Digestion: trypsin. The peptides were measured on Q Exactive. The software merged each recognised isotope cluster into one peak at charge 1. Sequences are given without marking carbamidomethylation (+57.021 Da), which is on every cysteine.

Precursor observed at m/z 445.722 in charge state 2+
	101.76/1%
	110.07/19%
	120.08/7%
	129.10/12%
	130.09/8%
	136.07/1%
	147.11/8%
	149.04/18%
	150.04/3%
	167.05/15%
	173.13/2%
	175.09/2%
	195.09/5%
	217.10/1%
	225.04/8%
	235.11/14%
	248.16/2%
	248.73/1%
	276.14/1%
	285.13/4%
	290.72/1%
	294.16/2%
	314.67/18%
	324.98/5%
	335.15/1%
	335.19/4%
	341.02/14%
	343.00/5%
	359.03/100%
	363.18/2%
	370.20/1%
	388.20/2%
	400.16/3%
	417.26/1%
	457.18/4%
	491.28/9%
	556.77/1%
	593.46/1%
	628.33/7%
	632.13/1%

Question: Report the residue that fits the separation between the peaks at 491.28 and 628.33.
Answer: The separation is 137.05, consistent with histidine (H) at residue mass 137.06.

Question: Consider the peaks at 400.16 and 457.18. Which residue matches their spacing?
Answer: The peaks are 57.02 apart, matching glycine (G) with residue mass 57.02.

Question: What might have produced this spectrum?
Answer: DFHGVSTK 0.99

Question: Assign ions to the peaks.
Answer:
110.07,imm H
120.08,imm F
129.10,y1-H2O
130.09,y1-NH3
147.11,y1
235.11,a2
248.16,y2
294.16,int HGV
314.67,y6++
335.19,y3
388.20,y7++
400.16,b3
457.18,b4
491.28,y5
628.33,y6

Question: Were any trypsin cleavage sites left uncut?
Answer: None present.

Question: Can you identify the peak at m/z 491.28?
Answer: Ion: y5. m/z: 491.28. Corresponds to the last 5 residues (GVSTK), charge 1+.